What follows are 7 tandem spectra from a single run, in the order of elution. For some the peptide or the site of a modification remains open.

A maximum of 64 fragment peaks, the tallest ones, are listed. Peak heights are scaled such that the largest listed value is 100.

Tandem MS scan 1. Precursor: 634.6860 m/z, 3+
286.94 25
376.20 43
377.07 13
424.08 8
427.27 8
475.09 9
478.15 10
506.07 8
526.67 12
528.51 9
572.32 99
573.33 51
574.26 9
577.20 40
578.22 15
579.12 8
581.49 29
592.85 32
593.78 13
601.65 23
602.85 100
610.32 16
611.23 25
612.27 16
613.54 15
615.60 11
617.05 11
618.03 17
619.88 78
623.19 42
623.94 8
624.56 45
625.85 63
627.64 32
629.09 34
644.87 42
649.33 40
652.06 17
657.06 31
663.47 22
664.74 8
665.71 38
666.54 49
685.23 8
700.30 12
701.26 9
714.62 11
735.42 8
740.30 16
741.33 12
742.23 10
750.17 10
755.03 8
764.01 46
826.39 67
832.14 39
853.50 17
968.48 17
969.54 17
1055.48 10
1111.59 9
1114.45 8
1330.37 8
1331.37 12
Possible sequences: {"[TMT6plex]-GPAGVELN[Deamidated]SM[Oxidation]QPVK[TMT6plex]": "very high, 98%"}
Mods: a TMT 6/10/11-plex tag on the N-terminus, deamidation on N8, oxidation on M10 and a TMT 6/10/11-plex tag on K14
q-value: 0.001
Measured neutral mass: 1901.036 Da
Order taken from the database: G1-V5
Ions assigned: y1 (376.20), y2 (475.09), y3 (572.32), y4 (700.30), y5++ (424.08), b5 (611.23), b6 (740.30), b7 (853.50), b8 (968.48), b9 (1055.48), b9++ (528.51), b10++ (601.65), b11 (1330.37), b11++ (665.71), b12++ (714.62), b13++ (764.01), b10-H2O++ (592.85), b11-H2O++ (657.06), b13-H2O++ (755.03), b1 or y3++ (286.94), y1 isotope (377.07)

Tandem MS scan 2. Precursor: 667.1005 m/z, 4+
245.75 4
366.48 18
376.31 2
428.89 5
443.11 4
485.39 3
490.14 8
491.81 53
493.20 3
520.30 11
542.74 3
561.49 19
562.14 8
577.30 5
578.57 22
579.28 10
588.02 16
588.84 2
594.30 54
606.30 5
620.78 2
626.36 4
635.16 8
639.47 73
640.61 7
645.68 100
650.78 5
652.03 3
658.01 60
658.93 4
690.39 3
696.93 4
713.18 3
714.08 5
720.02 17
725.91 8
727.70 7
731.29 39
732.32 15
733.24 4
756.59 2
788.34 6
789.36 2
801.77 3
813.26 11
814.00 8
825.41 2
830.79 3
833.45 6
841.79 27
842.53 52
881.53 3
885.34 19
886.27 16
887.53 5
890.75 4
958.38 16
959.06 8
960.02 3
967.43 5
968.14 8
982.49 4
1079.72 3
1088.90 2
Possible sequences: {"[TMT6plex]-ARHISSSQELLGDGPPGPGSPMSR selected as M+3": "high, 85%"}
Mods: a TMT 6/10/11-plex tag on the N-terminus
Measured neutral mass: 2664.373 Da (M+3 peak)
Order taken from the database: A1-H3, I4-S6, S7-L11, G12-D13, P18-S20, P21-R24
Ions assigned: y4 (490.14), y7 (731.29), y8 (788.34), y9 (885.34), y10 (982.49), y10++ (491.81), y11++ (520.30), y13++ (606.30), b3 (594.30), b6 (881.53), y7 isotope (732.32), y8 isotope (789.36)

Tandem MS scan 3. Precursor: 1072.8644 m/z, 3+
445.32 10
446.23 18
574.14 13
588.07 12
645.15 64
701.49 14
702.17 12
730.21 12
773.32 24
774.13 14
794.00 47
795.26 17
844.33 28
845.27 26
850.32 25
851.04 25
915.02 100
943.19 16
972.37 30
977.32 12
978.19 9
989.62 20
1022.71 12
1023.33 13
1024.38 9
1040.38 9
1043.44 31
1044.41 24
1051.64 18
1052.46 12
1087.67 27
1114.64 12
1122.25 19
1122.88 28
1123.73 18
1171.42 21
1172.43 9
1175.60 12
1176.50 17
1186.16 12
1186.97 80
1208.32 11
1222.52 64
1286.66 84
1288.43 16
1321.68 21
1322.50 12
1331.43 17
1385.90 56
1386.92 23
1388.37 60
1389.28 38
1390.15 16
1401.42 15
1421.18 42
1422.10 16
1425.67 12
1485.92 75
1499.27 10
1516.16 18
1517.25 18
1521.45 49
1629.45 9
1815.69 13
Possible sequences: {"[TMT6plex]-HHQEEVGELLGQIQ[Deamidated]GC[Carbamidomethyl]GAAQAQAQAEAR": "low, 60%", "[TMT6plex]-HHQEEVGELLGQ[Deamidated]IQGC[Carbamidomethyl]GAAQAQAQAEAR": "very low, 30%"}
Same sequence; the site is what is uncertain.
Measured neutral mass: 3215.571 Da
Ions assigned for the leading candidate: y4 (446.23), y5 (574.14), y6 (645.15), y7 (773.32), y8 (844.33), y9 (972.37), y10 (1043.44), y12 (1171.42), y13 (1331.43), y14 (1388.37), y18 (1815.69), y27++ (1425.67), b8 (1175.60), b9 (1288.43), b10++ (701.49), b12++ (794.00), b13++ (850.32), b14++ (915.02), b16++ (1023.33), b18++ (1087.67), b19++ (1122.88), b20++ (1186.97), b21++ (1222.52), b22++ (1286.66), b24++ (1385.90), b26++ (1485.92), b27++ (1521.45), y7 isotope (774.13), y10 isotope (1044.41), y12 isotope (1172.43), y14 isotope (1389.28)

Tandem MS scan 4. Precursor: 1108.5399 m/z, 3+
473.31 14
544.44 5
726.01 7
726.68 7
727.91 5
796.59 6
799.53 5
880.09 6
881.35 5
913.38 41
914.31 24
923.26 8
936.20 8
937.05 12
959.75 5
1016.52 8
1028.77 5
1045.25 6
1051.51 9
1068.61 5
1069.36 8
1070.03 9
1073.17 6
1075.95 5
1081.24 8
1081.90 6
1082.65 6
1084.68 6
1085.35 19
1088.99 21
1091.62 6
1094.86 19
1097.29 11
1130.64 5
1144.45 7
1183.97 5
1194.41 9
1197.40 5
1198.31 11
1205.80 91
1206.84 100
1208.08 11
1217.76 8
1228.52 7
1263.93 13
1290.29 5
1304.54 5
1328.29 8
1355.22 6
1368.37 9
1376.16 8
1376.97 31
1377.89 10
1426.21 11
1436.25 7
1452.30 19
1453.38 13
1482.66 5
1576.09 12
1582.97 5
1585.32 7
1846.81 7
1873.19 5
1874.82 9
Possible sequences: none found
Measured neutral mass: 3322.598 Da

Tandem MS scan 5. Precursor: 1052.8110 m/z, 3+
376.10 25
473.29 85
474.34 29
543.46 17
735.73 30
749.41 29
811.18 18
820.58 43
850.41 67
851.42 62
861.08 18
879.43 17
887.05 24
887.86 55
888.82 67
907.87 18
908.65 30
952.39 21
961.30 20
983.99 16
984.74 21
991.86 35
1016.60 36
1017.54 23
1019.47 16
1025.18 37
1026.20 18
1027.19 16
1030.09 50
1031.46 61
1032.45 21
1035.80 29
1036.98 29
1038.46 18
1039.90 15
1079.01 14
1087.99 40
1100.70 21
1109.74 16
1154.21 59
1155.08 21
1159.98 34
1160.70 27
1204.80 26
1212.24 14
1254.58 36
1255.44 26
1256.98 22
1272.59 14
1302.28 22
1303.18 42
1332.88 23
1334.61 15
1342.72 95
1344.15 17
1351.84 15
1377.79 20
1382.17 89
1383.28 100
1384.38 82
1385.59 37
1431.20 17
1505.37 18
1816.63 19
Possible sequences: {"[TMT6plex]-DFGWDPC[Carbamidomethyl]FQPDGYEQ[Deamidated]TYAEM[Oxidation]PK[TMT6plex]": "low, 50%", "[TMT6plex]-DFGWDPC[Carbamidomethyl]FQPDGYEQTYAEM[Oxidation]PK[TMT6plex] selected as M+1": "very low, 20%", "[TMT6plex]-DFGWDPC[Carbamidomethyl]FQ[Deamidated]PDGYEQTYAEM[Oxidation]PK[TMT6plex]": "very low, 15%"}
Measured neutral mass: 3155.411 Da
Ions assigned for the leading candidate: y1 (376.10), y2 (473.29), y4 (749.41), y5 (820.58), y13++ (887.86), y14++ (952.39), y17++ (1154.21), b5 (850.41), b8 (1254.58), b13++ (907.87), b15++ (1036.98), b18++ (1204.80), b17-H2O++ (1159.98), b21-H2O++ (1382.17), y9 or b20++ (1342.72), y2 isotope (474.34), b8 isotope (1255.44)

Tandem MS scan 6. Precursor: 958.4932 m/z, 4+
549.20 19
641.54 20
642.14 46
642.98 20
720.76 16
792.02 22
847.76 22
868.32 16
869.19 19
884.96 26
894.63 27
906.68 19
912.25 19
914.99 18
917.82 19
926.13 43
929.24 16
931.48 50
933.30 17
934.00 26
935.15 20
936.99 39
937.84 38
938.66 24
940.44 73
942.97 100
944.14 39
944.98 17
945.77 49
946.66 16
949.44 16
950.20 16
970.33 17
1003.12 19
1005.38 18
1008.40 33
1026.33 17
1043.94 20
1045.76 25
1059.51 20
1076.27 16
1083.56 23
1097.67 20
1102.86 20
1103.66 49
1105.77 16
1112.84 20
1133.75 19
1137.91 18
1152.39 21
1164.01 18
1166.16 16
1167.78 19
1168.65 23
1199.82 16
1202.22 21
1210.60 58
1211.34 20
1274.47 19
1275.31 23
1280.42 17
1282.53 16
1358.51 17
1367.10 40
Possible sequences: unidentified
Measured neutral mass: 3829.944 Da

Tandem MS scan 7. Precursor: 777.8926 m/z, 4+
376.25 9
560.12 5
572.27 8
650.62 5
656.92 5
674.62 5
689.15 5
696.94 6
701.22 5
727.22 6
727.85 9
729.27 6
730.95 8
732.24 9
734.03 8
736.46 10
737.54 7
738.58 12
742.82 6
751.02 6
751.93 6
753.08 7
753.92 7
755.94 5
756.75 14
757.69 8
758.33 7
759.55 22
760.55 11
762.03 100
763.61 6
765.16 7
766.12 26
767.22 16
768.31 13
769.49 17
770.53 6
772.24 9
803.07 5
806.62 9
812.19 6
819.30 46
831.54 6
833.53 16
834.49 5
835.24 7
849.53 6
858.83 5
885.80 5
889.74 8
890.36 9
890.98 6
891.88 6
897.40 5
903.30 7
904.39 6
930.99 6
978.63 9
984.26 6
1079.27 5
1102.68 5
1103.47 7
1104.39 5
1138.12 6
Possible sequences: {"[TMT6plex]-INFQTPGM[Oxidation]LSHPPIPITDMAEHMER selected as M+1": "high, 95%"}
Mods: a TMT 6/10/11-plex tag on the N-terminus and oxidation on M8
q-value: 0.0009
Measured neutral mass: 3107.541 Da (M+1 peak)
Order taken from the database: I1-Q4, P6-L9, S10-H11, P12-I14, P15-D18, H22-R25
Ions assigned: y4 (572.27), y5 (701.22), y6 (772.24), y7 (903.30), y14++ (819.30), y16++ (930.99), y20++ (1138.12), b4 (732.24), b11++ (736.46), b14++ (890.36), b5 or b13++ (833.53), b24+++ or y17-H2O++ (978.63)

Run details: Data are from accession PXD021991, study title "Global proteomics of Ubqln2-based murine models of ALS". Species in the dataset: Homo sapiens and Mus musculus. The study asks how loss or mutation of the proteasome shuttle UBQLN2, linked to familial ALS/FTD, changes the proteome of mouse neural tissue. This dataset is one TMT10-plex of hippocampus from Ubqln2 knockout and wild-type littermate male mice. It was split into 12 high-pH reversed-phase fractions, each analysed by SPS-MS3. Experimental condition: material: hippocampus; tmt channels: Ubqln2 knockout and wild type littermates mixed; method: TMT10-plex SPS-MS3, Orbitrap Fusion; fraction: 1. Cleavage enzyme: trypsin. Fragmented using CID. Fragments were measured at unit resolution, so match them within 0.5 m/z.